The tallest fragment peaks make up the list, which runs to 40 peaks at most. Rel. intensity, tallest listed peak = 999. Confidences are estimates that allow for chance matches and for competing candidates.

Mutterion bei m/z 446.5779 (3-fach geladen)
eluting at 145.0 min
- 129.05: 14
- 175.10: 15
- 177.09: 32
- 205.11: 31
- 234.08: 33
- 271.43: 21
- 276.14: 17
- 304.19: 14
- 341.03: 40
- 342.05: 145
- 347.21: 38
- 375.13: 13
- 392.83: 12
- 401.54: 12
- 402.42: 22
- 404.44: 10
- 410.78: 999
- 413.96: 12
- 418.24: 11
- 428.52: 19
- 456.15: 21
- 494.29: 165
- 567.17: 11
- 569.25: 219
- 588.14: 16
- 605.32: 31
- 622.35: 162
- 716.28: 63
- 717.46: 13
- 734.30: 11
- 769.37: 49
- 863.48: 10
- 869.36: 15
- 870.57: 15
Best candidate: KPDDIFQFISK (confidence 99%)
Formula: C63H96N14O18
Bonds covered: 7 of 10
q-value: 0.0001
Source protein: Glucose-6-phosphate 1-dehydrogenase (g6pdh, A2CIK6)
Position in protein: 32-42
Measured neutral mass: 1336.712 Da
Stretches of unproven order: K1-D3, S10-K11
Labelled peaks: 569.25 -> b5; 494.29 -> y4; 622.35 -> y5; 716.28 -> b6; 769.37 -> y6; 341.03 -> b3; 347.21 -> y3; 234.08 -> y2; 456.15 -> b4; 717.46 -> b6 13C

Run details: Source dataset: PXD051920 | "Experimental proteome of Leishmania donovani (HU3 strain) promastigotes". The material is from Leishmania donovani. Mid-log promastigotes lysed in SDS/urea buffer; S-Trap trypsin digestion or short-run SDS-PAGE in-gel digestion with trypsin or chymotrypsin; C18 desalting; nanoLC (180 min gradient, C18) on LTQ-Orbitrap Velos Pro, top-20 DDA with dynamic exclusion. Sample conditions: strain: HU3; material: promastigote cells; time: mid-logarithmic growth phase; medium: RPMI with 10% fetal bovine serum and hemin. Peptides were produced with trypsin as the protease. Instrument used: LTQ Orbitrap Velos. Fragment masses are of low resolution, good to about 0.5 m/z.